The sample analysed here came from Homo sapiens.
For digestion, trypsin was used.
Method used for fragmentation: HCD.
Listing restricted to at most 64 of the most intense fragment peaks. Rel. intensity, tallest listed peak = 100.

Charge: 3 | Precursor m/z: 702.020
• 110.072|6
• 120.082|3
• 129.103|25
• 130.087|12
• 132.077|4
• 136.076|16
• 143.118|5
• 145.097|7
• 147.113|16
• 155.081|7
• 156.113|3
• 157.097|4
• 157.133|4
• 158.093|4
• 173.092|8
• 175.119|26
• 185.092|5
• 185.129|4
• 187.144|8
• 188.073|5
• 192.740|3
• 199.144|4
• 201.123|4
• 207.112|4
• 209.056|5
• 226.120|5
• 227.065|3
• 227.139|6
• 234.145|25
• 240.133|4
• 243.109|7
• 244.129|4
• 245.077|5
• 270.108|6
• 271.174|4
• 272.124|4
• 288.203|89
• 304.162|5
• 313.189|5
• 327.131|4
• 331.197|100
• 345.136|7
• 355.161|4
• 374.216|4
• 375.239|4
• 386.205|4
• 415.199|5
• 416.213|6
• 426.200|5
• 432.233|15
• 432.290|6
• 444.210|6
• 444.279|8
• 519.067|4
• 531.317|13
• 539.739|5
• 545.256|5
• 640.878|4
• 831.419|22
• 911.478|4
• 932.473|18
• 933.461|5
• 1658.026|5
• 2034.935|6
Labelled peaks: y1 (147.113); y2 (234.145); y3 (331.197); y4 (444.279); y5 (531.317); y8 (831.419); y8²⁺ (416.213); y9 (932.473); b2 (173.092); b4 (345.136); b5 (444.210); b6 (545.256); y1-H2O (129.103); y1-NH3 (130.087); y3-H2O (313.189); y3-H2O²⁺ (157.097); b2-H2O (155.081); b3-H2O (270.108); b4-H2O (327.131); b5-H2O (426.200); b10-H2O (911.478); a2 (145.097); int(PS) (185.092); int(VT) (201.123); int(DGV) (272.124)
Ranking:
- ATDGVTLTGIN[+0.9840]QTGDQSLPSK | 40%
- ATDGVTLTGINQTGDQSLPSK with an M+1 precursor | 35%
- ATDGVTLTGINQ[+0.9840]TGDQSLPSK | 25%
Organism: Homo sapiens